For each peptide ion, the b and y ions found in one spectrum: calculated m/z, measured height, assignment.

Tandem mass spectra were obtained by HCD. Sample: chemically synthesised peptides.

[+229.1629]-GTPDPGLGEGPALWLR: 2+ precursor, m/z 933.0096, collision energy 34
175.119	112 y1;
287.192	112 b1;
288.203	25 y2;
388.239	350 b2;
474.282	25 y3;
600.319	999 b4;
633.354	25 y12 2+;
754.393	12 b6;
755.456	12 y6;
812.478	100 y7;
867.477	25 b7;
998.542	25 y9;
1053.541	25 b9;
1110.563	12 b10;
1265.700	300 y12

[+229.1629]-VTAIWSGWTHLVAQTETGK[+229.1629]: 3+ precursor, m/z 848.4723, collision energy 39
329.239	170 b1;
376.276	300 y1;
430.286	170 b2;
433.297	350 y2;
501.323	340 b3;
534.345	480 y3;
614.407	889 b4;
663.387	430 y4;
684.867	619 b10 2+;
741.409	260 b11 2+;
764.435	529 y5;
790.943	180 b12 2+;
800.487	290 b5;
887.519	280 b6;
892.494	280 y6;
944.540	559 b7;
963.531	999 y7;
1062.599	719 y8;
1130.620	270 b8;
1175.683	190 y9;
1231.667	619 b9

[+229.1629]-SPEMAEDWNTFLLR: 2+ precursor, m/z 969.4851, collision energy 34
175.119	370 y1;
288.203	70 y2;
317.202	999 b1;
543.298	290 b3;
649.403	80 y5;
674.338	140 b4;
745.375	130 b5;
763.446	70 y6;
811.388	70 y13 2+;
874.418	150 b6;
949.525	899 y7;
989.445	669 b7;
1064.552	200 y8;
1175.524	70 b8;
1193.595	150 y9;
1264.632	140 y10;
1289.567	80 b9;
1390.615	100 b10;
1395.673	140 y11;
1621.768	360 y13

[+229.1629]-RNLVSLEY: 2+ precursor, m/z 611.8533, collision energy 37
182.081	400 y1;
356.737	310 b4 2+;
400.253	999 b5 2+;
456.795	490 b6 2+;
521.316	909 b7 2+;
613.398	180 b3;
712.467	240 b4;
799.499	549 b5;
912.583	280 b6;
1041.625	230 b7

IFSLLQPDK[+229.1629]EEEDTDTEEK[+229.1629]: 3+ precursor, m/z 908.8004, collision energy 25
261.160	40 b2;
348.192	50 b3;
376.276	80 y1;
461.276	120 b4;
505.318	50 y2;
574.360	60 b5;
634.361	40 y3;
702.419	70 b6;
850.436	50 y5;
905.952	50 y11 2+;
1011.991	999 y13 2+;
1076.021	270 y14 2+;
1132.563	130 y15 2+;
1232.621	90 y17 2+

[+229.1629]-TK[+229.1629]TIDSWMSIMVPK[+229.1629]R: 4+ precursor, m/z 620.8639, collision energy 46
175.119	999 y1;
315.218	150 y3 2+;
331.218	100 b1;
344.742	90 b2 2+;
364.753	70 y4 2+;
395.265	240 b3 2+;
430.273	60 y5 2+;
451.807	110 b4 2+;
486.815	40 y6 2+;
509.321	919 b5 2+;
530.331	90 y7 2+;
552.837	569 b6 2+;
595.851	50 y8 2+;
629.430	260 y3;
645.877	310 b7 2+;
688.476	10 b2;
688.891	20 y9 2+;
728.498	70 y4;
732.407	80 y10 2+;
754.913	120 b9 2+;
769.445	20 b14 3+;
789.920	20 y11 2+;
811.455	10 b10 2+;
859.539	150 y5;
972.623	40 y6;
1017.634	60 b5;
1059.655	120 y7;
1104.667	40 b6;
1190.695	60 y8

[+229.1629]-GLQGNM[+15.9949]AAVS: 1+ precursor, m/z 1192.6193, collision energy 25
400.276	80 b2;
528.334	220 b3;
585.356	80 b4;
699.399	160 b5;
793.351	30 y8;
846.434	140 b6;
906.435	20 y9;
917.471	230 b7;
988.508	440 b8;
1087.577	999 b9

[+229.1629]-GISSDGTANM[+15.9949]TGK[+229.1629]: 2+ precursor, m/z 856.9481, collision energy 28
287.192	85 b1;
376.276	106 y1;
400.276	213 b2;
433.297	170 y2;
487.308	128 b3;
534.345	128 y3;
574.340	85 b4;
681.380	42 y4;
689.367	999 b5;
746.388	42 b6;
795.423	85 y5;
847.436	128 b7;
866.460	85 y6;
918.473	85 b8;
1024.529	510 y8;
1032.516	64 b9;
1139.556	42 y9;
1179.551	21 b10;
1226.588	42 y10;
1280.599	42 b11;
1313.620	85 y11;
1337.620	21 b12

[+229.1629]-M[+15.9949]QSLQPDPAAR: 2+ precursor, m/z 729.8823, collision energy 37
175.119	90 y1;
377.206	20 b1;
414.246	999 y4;
592.296	10 b3;
626.326	30 y6;
705.380	20 b4;
833.439	40 b5;
867.468	20 y8;
954.500	20 y9;
1045.519	50 b7;
1082.559	20 y10